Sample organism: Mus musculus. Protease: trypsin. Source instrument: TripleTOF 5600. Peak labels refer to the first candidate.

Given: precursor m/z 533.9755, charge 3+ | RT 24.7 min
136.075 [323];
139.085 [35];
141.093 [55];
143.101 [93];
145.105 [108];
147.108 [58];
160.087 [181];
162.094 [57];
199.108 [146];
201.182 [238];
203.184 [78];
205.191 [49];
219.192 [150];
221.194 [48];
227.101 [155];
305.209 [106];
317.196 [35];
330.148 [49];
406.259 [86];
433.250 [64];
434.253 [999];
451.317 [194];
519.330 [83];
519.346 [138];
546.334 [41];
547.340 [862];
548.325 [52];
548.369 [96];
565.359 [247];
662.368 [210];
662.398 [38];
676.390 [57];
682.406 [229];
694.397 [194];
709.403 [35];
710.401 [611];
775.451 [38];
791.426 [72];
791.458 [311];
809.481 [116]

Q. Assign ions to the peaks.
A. 136.08 (imm(Y)), 199.11 (PE-28 internal), 227.10 (PE internal), 406.26 (a1), 434.25 (b1), 451.32 (y1), 519.35 (a2), 547.34 (b2), 548.33 (y2-17), 565.36 (y2), 676.39 (y3-18), 682.41 (a3), 694.40 (y3), 710.40 (b3), 791.46 (y4), 809.48 (b4)

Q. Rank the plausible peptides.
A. [+304.2054]-ELYVPENK[+304.2054] (near certain, 99%)

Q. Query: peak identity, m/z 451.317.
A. m/z 451.317 is assigned as y1, that is, the last residue (K), charge 1+.

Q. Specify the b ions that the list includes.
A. b1, b2, b3 and b4.